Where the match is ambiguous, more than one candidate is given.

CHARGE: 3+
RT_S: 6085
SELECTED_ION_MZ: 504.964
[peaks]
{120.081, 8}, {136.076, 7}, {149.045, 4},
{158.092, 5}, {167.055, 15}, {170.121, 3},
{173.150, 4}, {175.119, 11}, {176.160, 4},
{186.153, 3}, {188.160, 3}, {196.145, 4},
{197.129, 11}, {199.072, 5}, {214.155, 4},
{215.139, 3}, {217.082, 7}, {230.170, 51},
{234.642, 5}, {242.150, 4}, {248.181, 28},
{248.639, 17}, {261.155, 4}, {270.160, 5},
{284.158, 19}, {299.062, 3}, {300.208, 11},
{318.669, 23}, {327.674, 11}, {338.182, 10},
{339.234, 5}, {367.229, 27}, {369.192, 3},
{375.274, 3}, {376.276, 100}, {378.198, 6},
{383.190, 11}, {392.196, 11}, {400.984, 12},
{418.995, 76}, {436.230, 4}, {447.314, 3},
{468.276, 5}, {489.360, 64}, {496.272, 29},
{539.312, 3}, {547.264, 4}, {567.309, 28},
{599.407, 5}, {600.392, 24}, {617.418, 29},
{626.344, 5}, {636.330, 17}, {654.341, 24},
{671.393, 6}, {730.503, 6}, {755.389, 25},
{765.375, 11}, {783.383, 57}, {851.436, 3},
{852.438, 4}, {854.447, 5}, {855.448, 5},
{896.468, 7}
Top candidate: [TMT6plex]-HEASEIQIK[TMT6plex]
Confidence in the match: very high
Mods: a TMT 6/10/11-plex tag on the N-terminus and a TMT 6/10/11-plex tag on K9; Monoisotopic mass: 1511.8713 Da; Share of listed intensity explained: 69%; Bond coverage: 8 of 8; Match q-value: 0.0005; Protein: Thyroid receptor-interacting protein 11 (TRIP11, Q15643); Position in protein: 82-90; Organism: Homo sapiens; Neutral mass: 1511.870 Da
Peaks accounted for: y1 (376.276), y2 (489.360), y3 (617.418), y4 (730.503), b1 (367.229), b2 (496.272), b2 2+ (248.639), b3 (567.309), b3 2+ (284.158), b4 (654.341), b4 2+ (327.674), b5 (783.383), b5 2+ (392.196), b6 (896.468), y3-H2O (599.407), y3-NH3 (600.392), b4-H2O (636.330), b4-H2O 2+ (318.669), b5-H2O (765.375), b5-H2O 2+ (383.190), a1 (339.234), a2 (468.276), a3 (539.312), a4 (626.344), a5 (755.389), int. SE-H2O (199.072), int. IQ-CO (214.155), int. SE (217.082), int. IQ (242.150), tag ion (230.170)

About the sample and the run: The sample material stems from Homo sapiens. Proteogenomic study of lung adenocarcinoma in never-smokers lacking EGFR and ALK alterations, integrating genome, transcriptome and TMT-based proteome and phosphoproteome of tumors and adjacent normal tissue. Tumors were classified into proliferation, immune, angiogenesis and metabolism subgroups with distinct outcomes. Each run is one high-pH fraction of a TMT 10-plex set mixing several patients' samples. Sample details: material: lung tissue; clinical group: never-smoker lung adenocarcinoma without EGFR or ALK alteration; extract: tryptic peptides, high-pH reversed-phase fraction, global proteome; fraction: 7. The digestion used trypsin. Acquisition details: instrument Q Exactive, fragmentation HCD.